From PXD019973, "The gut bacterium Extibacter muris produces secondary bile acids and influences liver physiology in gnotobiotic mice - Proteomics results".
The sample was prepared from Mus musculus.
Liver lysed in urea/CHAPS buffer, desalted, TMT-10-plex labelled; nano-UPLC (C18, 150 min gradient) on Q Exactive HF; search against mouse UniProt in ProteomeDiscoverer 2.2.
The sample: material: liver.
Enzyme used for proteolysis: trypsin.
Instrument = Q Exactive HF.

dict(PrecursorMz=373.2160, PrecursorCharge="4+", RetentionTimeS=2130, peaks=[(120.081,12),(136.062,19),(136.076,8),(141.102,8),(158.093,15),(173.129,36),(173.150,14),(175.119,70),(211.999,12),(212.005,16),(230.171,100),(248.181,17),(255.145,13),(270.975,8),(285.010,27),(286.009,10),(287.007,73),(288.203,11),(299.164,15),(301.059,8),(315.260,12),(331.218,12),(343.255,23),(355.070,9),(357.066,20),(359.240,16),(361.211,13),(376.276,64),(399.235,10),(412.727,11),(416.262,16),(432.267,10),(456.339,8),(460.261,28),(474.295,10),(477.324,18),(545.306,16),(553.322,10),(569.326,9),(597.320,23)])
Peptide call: [+229.1629]-TEHINIHQLR (prob. 99%)
Theoretical neutral mass: 1488.8364 Da
Error: -1.0 ppm
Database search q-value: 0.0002
Protein match: Hematopoietic lineage cell-specific protein (Hcls1, P49710)
Species: Mus musculus
Order taken from the database: I4-N5
Peaks accounted for: 175.119 y1, 288.203 y2, 416.262 y3, 553.322 y4, 331.218 b1, 460.261 b2, 597.320 b3, 299.164 b3 2+, 412.727 b5 2+, 158.093 y1-NH3, 399.235 y3-NH3, 432.267 a2, 569.326 a3, 230.171 intact tag